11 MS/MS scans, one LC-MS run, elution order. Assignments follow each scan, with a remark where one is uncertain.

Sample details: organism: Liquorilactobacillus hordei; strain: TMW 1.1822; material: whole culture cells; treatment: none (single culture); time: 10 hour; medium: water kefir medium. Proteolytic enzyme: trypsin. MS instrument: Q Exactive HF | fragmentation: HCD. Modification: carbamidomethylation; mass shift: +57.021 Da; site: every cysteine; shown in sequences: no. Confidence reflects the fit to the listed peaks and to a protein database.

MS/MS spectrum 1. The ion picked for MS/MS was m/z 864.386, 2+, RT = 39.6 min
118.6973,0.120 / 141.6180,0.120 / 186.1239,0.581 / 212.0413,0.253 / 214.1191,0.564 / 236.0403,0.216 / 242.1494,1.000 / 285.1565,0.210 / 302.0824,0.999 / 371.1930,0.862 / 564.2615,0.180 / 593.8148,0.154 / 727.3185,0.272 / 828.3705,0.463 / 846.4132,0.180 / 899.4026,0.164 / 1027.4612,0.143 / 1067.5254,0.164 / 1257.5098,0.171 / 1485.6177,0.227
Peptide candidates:
1. IQEVDDQATYNQM(ox)R as its M+1 isotope (prob. 99%)
Modified residues: oxidation on M13; Elemental formula: C70H111N21O28S; Matched intensity: 49%; Cleavages seen: 8 of 13; Protein: Aluminum resistance protein (BSQ49_07695, A0A3Q8CMX5)
Peaks accounted for: 242.15 -> b2, 371.19 -> b3, 564.26 -> y4, 727.32 -> y5, 828.37 -> b7, 899.40 -> b8, 1027.46 -> y8, 1257.51 -> y10, 1485.62 -> y12

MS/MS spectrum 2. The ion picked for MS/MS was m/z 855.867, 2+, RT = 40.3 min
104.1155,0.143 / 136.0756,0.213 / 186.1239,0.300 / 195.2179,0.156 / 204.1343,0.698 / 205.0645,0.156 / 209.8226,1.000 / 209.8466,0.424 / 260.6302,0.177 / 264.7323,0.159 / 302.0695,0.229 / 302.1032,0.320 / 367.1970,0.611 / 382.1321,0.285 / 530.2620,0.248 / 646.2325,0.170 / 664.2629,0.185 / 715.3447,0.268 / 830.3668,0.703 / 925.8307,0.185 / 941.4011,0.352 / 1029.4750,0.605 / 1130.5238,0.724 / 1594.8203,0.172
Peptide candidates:
1. ESGGSYTAQN(deam)GQYYGK (prob. 90%)
Modified residues: deamidation on N10; Elemental formula: C73H103N19O29; Matched intensity: 58%; Cleavages seen: 7 of 15; Protein: Peptidoglycan-binding protein LysM (BSQ49_02250, A0A3Q8CJR3)
Peaks accounted for: 136.08 -> immonium Y, 186.12 -> y2-18, 204.13 -> y2, 367.20 -> y3, 530.26 -> y4, 664.26 -> b7-18, 715.34 -> y6, 830.37 -> y7, 941.40 -> y8-17, 1029.48 -> y9, 1130.52 -> y10

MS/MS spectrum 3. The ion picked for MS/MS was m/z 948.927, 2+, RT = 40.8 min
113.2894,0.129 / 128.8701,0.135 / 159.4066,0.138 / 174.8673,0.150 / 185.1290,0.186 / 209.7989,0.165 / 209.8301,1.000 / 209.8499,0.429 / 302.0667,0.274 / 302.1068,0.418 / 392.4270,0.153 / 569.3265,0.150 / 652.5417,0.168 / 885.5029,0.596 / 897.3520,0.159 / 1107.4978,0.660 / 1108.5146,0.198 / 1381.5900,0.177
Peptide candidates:
1. IAATSANCPISAM(ox)SNDEK as its M+1 isotope (prob. 60%)
2. something else (prob. 40%)
Peaks accounted for: 185.13 -> b2, 897.35 -> y8, 1107.50 -> y10, 1381.59 -> y12

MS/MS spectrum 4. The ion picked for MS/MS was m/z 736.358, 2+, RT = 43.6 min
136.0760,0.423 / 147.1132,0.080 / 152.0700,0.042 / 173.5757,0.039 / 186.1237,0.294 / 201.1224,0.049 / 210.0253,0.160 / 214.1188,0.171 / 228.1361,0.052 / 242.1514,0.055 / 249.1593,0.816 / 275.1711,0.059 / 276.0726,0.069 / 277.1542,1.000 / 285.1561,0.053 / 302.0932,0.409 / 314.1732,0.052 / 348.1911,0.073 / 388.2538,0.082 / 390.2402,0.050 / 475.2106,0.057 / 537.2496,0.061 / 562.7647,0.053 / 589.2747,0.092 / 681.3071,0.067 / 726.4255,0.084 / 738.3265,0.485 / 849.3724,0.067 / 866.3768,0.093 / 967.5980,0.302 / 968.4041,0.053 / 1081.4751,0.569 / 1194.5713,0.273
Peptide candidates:
1. YLINTQGGSSSSEK as its M+1 isotope (prob. 99%)
Modified residues: none; Elemental formula: C61H99N17O25; Matched intensity: 67%; Cleavages seen: 7 of 13; Protein: DUF2142 domain-containing protein (BSQ49_04040, A0A3S6QN88)
Peaks accounted for: 136.08 -> immonium Y, 147.11 -> y1, 228.14 -> int(IN), 249.16 -> a2, 277.15 -> b2, 390.24 -> b3, 475.21 -> y10-18(2+), 537.25 -> y5, 589.27 -> y12-17(2+), 681.31 -> y7, 738.33 -> y8, 849.37 -> y9-17, 866.38 -> y9, 1081.48 -> y11, 1194.57 -> y12

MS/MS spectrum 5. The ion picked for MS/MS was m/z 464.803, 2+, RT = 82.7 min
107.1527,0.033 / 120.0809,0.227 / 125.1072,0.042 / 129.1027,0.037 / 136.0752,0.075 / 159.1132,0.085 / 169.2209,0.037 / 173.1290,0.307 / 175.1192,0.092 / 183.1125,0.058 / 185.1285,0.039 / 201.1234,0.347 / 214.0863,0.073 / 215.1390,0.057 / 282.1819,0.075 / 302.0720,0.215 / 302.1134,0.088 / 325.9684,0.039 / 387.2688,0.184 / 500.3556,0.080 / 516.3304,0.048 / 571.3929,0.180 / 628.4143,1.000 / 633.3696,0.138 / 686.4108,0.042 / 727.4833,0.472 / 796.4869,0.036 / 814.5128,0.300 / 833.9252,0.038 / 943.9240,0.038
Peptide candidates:
1. LSVGAILVR as its M+1 isotope (prob. 99%)
Modified residues: none; Elemental formula: C42H78N12O11; Matched intensity: 70%; Cleavages seen: 7 of 8
Peaks accounted for: 173.13 -> a2, 175.12 -> y1, 183.11 -> b2-18, 185.13 -> int(AI), 201.12 -> b2, 282.18 -> b3-18, 387.27 -> y3, 500.36 -> y4, 571.39 -> y5, 628.41 -> y6, 727.48 -> y7, 814.51 -> y8

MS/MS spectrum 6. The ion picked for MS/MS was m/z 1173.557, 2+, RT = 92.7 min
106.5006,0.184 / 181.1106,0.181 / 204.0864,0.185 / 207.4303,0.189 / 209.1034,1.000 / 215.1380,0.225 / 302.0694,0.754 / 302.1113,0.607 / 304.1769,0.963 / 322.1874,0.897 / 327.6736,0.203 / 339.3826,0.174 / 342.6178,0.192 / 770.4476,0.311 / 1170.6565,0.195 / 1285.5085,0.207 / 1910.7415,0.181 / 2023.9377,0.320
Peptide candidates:
1. HALPDYSWADDATMPLTQVGR as its M+2 isotope (prob. 60%)
2. something else (prob. 40%)
Peaks accounted for: 181.11 -> a2, 209.10 -> b2, 215.14 -> int(LT), 304.18 -> b3-18, 322.19 -> b3, 770.45 -> y7

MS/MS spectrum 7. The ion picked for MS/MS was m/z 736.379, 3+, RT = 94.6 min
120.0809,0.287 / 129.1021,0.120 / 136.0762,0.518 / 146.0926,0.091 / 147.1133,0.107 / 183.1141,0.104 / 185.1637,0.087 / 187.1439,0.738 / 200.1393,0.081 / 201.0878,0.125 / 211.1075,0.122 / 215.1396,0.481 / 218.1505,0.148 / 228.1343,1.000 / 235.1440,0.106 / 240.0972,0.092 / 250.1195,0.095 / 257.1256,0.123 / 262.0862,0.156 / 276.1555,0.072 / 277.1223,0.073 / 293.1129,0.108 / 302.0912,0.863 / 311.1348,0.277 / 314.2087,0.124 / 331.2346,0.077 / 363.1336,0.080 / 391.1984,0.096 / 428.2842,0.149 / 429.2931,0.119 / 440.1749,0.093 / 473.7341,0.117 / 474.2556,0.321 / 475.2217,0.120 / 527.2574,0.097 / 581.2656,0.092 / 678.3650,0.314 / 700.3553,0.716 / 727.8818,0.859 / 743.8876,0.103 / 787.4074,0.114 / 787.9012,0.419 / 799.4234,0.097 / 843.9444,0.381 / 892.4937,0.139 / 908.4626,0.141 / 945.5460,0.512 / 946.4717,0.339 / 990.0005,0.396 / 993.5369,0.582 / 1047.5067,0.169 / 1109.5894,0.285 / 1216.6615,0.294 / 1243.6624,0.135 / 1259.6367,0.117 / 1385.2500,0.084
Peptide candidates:
1. INYELSDQHITTIFEQVR as its M+1 isotope (prob. 99%)
Modified residues: none; Elemental formula: C98H152N26O32; Matched intensity: 31%; Cleavages seen: 8 of 17; Protein: Transcriptional regulator (BSQ49_11390, A0A3Q8CEN1)
Peaks accounted for: 120.08 -> immonium F, 136.08 -> immonium Y, 200.14 -> a2, 211.11 -> b2-17, 228.13 -> b2, 391.20 -> b3, 678.37 -> y5, 743.89 -> y12(2+), 787.41 -> y13(2+), 843.94 -> y14(2+), 892.49 -> y7, 908.46 -> y15(2+), 990.00 -> y16(2+), 993.54 -> y8

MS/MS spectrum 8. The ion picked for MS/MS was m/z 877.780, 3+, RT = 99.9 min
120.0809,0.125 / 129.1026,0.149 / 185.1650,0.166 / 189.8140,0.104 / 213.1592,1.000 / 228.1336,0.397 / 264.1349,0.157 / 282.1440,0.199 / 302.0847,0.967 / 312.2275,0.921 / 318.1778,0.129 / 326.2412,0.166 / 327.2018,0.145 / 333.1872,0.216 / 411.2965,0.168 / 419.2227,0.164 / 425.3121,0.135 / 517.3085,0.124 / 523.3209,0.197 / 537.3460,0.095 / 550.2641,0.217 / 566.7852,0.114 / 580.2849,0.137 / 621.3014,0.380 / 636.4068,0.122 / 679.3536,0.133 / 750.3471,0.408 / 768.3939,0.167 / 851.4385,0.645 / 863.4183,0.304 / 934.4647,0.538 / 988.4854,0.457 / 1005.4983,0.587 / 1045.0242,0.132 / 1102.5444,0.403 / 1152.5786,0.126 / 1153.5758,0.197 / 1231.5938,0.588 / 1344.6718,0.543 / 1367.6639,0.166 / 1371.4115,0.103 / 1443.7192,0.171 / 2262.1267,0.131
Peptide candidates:
1. SHQNLVTAPTTISQFAALEAMTNGK as its M+1 isotope (prob. 99%)
Modified residues: none; Elemental formula: C113H184N32O38S; Matched intensity: 41%; Cleavages seen: 13 of 24; Protein: Aminotransferase (BSQ49_04260, A0A3S6QNF0)
Peaks accounted for: 120.08 -> immonium F, 129.10 -> y1-18, 318.18 -> y3, 327.20 -> int(NLV), 419.22 -> y4, 550.26 -> y5, 566.79 -> b11-18(2+), 580.28 -> b5, 621.30 -> y6, 679.35 -> b6, 750.35 -> y7, 851.44 -> b8, 863.42 -> y8, 934.46 -> y9, 988.49 -> y10-17, 1005.50 -> y10, 1152.58 -> y11, 1153.58 -> y11 13C, 1367.66 -> y13

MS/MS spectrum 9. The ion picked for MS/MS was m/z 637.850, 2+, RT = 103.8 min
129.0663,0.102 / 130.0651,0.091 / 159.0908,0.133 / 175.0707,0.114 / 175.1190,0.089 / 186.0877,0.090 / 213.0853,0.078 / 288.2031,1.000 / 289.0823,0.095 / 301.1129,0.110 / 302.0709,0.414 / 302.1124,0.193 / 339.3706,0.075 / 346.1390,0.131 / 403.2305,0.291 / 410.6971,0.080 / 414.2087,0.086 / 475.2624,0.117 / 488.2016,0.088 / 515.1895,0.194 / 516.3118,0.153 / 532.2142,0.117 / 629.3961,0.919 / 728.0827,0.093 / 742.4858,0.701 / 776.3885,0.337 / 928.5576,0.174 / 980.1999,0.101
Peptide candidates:
1. SSGNWILIDLR as its M+1 isotope (prob. 99%)
Modified residues: none; Elemental formula: C57H92N16O17; Matched intensity: 65%; Cleavages seen: 8 of 10; Protein: Ribosomal silencing factor RsfS (rsfS, A0A3S6QPY5)
Peaks accounted for: 159.09 -> immonium W, 175.07 -> b2, 175.12 -> y1, 288.20 -> y2, 346.14 -> b4, 403.23 -> y3, 515.19 -> b5-17, 516.31 -> y4, 532.21 -> b5, 629.40 -> y5, 742.49 -> y6, 928.56 -> y7

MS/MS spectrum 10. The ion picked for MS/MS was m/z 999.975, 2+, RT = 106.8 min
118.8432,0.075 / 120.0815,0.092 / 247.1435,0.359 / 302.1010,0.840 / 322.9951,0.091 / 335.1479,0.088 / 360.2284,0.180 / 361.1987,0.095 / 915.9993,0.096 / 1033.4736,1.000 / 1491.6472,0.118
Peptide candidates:
1. FVLFTNGGEPPELFDCR as its M+1 isotope (prob. 90%)
Modified residues: only the fixed ones; Elemental formula: C91H132N22O27S; Matched intensity: 61%; Cleavages seen: 5 of 16; Protein: Carbohydrate kinase PfkB domain-containing protein (BSQ49_12375, A0A3Q8CAV6)
Peaks accounted for: 120.08 -> immonium F, 247.14 -> b2, 335.15 -> y2, 360.23 -> b3, 1033.47 -> y8, 1491.65 -> y13

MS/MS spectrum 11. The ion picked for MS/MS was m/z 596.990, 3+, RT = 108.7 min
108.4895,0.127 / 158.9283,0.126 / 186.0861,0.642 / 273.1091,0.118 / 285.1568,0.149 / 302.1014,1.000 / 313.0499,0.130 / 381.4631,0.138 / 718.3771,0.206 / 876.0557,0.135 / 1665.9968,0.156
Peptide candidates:
1. ANVAEIMNIIGSVDGKR as its M+2 isotope (prob. 60%)
2. something else (prob. 40%)
Peaks accounted for: 186.09 -> b2, 285.16 -> b3, 718.38 -> y7